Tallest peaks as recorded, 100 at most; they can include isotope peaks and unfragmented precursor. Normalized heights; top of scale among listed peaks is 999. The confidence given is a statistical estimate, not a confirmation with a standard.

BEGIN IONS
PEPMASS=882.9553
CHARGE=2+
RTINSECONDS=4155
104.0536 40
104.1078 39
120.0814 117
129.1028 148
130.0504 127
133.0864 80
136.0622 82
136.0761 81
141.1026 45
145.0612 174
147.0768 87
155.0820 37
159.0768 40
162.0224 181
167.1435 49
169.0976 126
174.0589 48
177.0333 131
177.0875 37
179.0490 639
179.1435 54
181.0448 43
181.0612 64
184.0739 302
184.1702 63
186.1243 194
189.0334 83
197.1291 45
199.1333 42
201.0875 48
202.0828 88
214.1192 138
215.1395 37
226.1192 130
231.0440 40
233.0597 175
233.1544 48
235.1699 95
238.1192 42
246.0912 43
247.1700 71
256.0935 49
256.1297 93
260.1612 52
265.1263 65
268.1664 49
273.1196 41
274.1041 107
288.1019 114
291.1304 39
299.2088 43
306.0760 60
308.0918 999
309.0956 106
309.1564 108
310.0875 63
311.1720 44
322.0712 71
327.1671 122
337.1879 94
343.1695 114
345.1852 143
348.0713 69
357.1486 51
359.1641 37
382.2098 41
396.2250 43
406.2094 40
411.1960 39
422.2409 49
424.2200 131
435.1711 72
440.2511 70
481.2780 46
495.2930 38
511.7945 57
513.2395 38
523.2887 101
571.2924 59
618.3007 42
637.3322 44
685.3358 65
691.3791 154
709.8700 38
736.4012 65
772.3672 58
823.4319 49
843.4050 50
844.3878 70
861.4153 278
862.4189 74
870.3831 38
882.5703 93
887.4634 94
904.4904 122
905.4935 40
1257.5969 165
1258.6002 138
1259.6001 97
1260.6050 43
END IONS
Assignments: 177.09 -> y2; 291.13 -> y3; 861.42 -> y8; 214.12 -> b2; 311.17 -> b3; 382.21 -> b4; 637.33 -> b7; 904.49 -> b10; 159.08 -> y2-H2O; 273.12 -> y3-H2O; 274.10 -> y3-NH3; 843.41 -> y8-H2O; 844.39 -> y8-NH3; 887.46 -> b10-NH3; 186.12 -> a2; 104.05 -> imm M; 862.42 -> y8 iso1; 905.49 -> b10 iso1
Best match: NVPAPASPAVPQTLMNSA
Probability correct: 0.90
Modified residues: none; Molecular formula: C76H125N21O25S; Monoisotopic mass: 1763.8876 Da; Mass error: +4.8 ppm; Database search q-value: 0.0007; From protein: Transcriptional coactivator YAP1 (Yap1, P46938); Protein positions: 196-213; Taxon: Mus musculus; Residues whose order the peaks leave open: N1-V2, P5-S7, P8-V10, P11-M15, S17-A18

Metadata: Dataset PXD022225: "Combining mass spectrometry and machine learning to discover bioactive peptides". Sample origin: Mus musculus. These peptides were analyzed without prior protease digestion. The spectra were recorded with HCD fragmentation.